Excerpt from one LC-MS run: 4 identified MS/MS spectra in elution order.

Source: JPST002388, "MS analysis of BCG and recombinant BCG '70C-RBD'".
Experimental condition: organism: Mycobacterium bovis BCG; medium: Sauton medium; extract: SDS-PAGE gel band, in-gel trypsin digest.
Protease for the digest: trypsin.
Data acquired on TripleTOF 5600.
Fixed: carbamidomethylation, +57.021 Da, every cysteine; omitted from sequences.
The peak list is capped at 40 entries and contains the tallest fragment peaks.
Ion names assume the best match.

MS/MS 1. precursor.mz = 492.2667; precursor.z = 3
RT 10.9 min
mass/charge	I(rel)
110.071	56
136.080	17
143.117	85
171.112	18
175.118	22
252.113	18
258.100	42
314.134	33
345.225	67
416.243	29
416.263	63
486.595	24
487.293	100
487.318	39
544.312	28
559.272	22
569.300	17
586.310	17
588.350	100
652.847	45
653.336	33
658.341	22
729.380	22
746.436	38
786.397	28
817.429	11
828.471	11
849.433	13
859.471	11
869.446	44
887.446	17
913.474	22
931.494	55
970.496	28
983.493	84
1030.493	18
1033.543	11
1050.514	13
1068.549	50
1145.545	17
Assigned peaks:
y1+ +R	175.12
y3+ +GL	345.23
y4+ +A	416.26
y5+ +A	487.29
y6+ +T	588.35
y11+	931.49
y12+ +H	1068.55
y14++ +VH	652.85
b2+ +AV	171.11
b7+	658.34
b8+ +A	729.38
b9+ +G	786.40
b10+ +T	887.45
y11-H2O+	913.47
b10-H2O+	869.45
b11-H2O+	970.50
a2+	143.12
prec-NH3+++	486.60
imm(H)	110.07
Rank 1: AVVHHGGAGTTAAGLR, probability 99%
Molecular formula: C62H103N23O19
Bond coverage: 11 of 15
Order taken from the database: A1-V2, V3-H4, G14-L15

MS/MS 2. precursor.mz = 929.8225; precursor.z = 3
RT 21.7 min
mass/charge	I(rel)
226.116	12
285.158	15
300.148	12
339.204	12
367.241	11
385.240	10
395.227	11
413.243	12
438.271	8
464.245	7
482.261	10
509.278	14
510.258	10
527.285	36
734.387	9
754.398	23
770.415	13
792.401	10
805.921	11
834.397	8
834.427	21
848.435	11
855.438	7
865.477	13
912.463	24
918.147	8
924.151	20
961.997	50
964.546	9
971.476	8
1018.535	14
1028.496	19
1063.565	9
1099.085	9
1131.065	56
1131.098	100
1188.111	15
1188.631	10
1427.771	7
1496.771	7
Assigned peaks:
y8+	834.43
y9+ +H	971.48
y10+ +G	1028.50
y16+	1496.77
y17++ +N	805.92
y18++ +V	855.44
y19++ +N	912.46
y20++ +V	962.00
y21++ +I	1018.54
y23++ +PQ	1131.10
y24++ +N	1188.11
b4+	413.24
b5+ +N	527.29
b8+ +PQI	865.48
b9+ +V	964.55
y8-CH4SO+	770.42
y11-CH4SO+	1063.57
b4-H2O+	395.23
b5-H2O+	509.28
b5-NH3+	510.26
b7-H2O+	734.39
prec-NH3+++	924.15
int(GLN)	285.16
int(PQI)	339.20
int(PQIV)	438.27
Rank 1: ELGLNPQIVNVNGGAIAVGHPLGM[Oxidation]SGTR, probability 90%
Molecular formula: C119H199N37O38S
Bond coverage: 11 of 27
Order taken from the database: E1-L4, P6-Q7, G13-V18, P21-R28

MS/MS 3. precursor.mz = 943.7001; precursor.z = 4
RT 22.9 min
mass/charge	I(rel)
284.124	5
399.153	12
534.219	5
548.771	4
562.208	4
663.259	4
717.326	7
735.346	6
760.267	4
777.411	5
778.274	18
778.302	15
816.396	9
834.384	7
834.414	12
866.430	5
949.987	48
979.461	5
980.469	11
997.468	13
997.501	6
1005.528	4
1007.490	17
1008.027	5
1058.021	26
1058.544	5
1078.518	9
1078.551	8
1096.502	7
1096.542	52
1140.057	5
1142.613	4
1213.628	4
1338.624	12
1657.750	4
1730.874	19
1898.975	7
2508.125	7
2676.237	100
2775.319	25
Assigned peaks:
y7+	777.41
y9+ +LD	1005.53
y11+ +AH	1213.63
y16+	1730.87
y18+ +PA	1898.98
y18++	949.99
y19++ +D	1007.49
y20++ +T	1058.02
y23+ +DDY	2508.13
y25+ +PA	2676.24
y25++	1338.62
y26+ +V	2775.32
b7+	735.35
b8+ +V	834.41
b9+ +Y	997.47
b10+ +V	1096.54
b15+	1657.75
b7-H2O+	717.33
b8-H2O+	816.40
b9-H2O+	979.46
b10-H2O+	1078.52
int(PAD)	284.12
int(PADD)	399.15
Rank 1: SITSM[Oxidation]QAVYVPADDYTDPAPATTFAHLDATTELSR, probability 90%
Molecular formula: C164H251N41O59S
Bond coverage: 12 of 34
Order taken from the database: S1-A7, P11-A12, D13-Y15, P18-A19, P20-F24, A25-H26, L27-D28, A29-R35

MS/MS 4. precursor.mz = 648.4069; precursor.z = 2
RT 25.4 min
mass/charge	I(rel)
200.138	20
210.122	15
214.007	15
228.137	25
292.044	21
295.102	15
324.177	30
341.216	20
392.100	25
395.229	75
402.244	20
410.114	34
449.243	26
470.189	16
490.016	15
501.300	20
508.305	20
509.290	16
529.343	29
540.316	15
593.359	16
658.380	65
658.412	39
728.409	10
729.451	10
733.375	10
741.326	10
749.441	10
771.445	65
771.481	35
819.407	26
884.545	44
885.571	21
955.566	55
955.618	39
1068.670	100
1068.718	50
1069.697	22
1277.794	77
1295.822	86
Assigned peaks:
y5+	529.34
y6+ +E	658.38
y7+ +L	771.48
y8+ +L	884.55
y10+ +IA	1068.67
b2+ +QV	228.14
b3+ +I	341.22
b2-H2O+	210.12
b4-NH3+	395.23
b5-NH3+	508.31
b7-H2O+	749.44
a2+	200.14
Rank 1: QVIALLEAGLLR, probability 99%
Molecular formula: C59H106N16O16
Bond coverage: 6 of 11
Order taken from the database: Q1-V2, A8-R12